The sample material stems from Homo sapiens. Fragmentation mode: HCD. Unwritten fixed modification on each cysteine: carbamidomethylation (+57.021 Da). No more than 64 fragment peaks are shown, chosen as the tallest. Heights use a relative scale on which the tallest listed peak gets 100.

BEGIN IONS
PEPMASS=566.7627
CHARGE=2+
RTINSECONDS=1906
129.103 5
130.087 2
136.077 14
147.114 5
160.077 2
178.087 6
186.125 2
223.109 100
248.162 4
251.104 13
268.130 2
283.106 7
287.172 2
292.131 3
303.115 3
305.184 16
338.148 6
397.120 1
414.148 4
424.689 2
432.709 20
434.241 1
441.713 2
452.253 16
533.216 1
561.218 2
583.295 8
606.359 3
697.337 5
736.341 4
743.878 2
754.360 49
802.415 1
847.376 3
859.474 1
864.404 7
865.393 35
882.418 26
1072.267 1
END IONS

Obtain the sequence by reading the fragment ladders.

The precursor ion (m/z 566.7627, charge 2+) has a neutral mass of 1131.511 Da.

Beginning at water plus a proton (19.018), read the y ions from the C-terminus:
y1 147.114: +128.096 = K
y2 248.162: +101.048 = T
y3 305.184: +57.022 = G
y4 452.253: +147.069 = F
y5 583.295: +131.042 = M
y6 697.337: +114.042 = N
y7 754.360: +57.023 = G
y8 882.418: +128.058 = Q
The gap from the last y ion to the whole peptide (MH+) is 250.10, which corresponds to a gap consistent with S + Y

Putting the steps together: (250.10 Da)QGNMFGTK. This is not a full sequence.

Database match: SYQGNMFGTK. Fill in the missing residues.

Gap 250.10 -> SY (250.095)
The peptide's calculated mass is 1131.502 Da.

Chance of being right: 99%
Assigned peaks: a2 223.109 | y7 754.360 | y8-NH3 865.393 | y8 882.418 | y8-H2O(2+) 432.709 | y4 452.253 | y3 305.184 | Y immonium 136.077 | b2 251.104 | y5 583.295 | y8-H2O 864.404 | y6 697.337 | y1 147.114 | y1-H2O 129.103 | y2 248.162 | internal YQ 292.131 | internal GNM 303.115 | y8(2+) 441.713 | y3-H2O 287.172 | y1-NH3 130.087 | y4-H2O 434.241